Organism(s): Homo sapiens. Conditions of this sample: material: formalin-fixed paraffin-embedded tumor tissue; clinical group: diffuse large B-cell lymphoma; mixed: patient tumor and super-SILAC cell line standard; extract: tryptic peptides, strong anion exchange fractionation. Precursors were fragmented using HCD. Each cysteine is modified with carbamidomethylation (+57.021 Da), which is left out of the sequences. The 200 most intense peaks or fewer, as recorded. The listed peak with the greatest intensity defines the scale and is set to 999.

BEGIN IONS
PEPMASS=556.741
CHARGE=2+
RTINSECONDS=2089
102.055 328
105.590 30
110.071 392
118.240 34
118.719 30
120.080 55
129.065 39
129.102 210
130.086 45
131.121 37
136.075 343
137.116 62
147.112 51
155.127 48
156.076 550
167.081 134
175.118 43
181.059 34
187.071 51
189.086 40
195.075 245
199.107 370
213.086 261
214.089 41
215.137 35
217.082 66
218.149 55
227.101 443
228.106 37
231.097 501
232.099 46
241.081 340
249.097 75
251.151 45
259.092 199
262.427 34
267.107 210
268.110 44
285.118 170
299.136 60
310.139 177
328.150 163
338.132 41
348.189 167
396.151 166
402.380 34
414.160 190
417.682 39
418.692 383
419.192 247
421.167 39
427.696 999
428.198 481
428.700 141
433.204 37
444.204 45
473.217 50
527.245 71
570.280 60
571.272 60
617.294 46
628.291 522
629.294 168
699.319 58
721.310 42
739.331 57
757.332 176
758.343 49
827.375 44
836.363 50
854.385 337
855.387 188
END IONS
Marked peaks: y7++ at 427.696; y1 at 156.076; y5 at 628.291; a2 at 231.097; y7++ M+1 at 428.198; internal EP at 227.101; imm H at 110.071; y7-H2O++ at 418.692; internal EP-CO at 199.107; b2-H2O at 241.081; y7 at 854.385; a1 at 102.055; y7-H2O++ M+1 at 419.192; y2-H2O at 267.107; b2 at 259.092; y3 at 414.160; y7 M+1 at 855.387; y6 at 757.332; y2 at 285.118; y5 M+1 at 629.294; y3-H2O at 396.151; a3 at 328.150; y7++ M+2 at 428.700; y4 at 527.245; b6 at 699.319; a2 M+1 at 232.099; y2-H2O M+1 at 268.110; b3-H2O at 338.132; internal EP M+1 at 228.106; internal TI at 215.137
Peptide candidates:
1. EEPETIEEH (prob. 0.99)
PTMs: none
Formula: C46H69N11O21
Theoretical neutral mass: 1111.4669 Da
Protein match: Inositol 1,4,5-triphosphate receptor associated 2 (IRAG2, Q12912)
Protein's organism: Homo sapiens
Observed mass: 1111.467 Da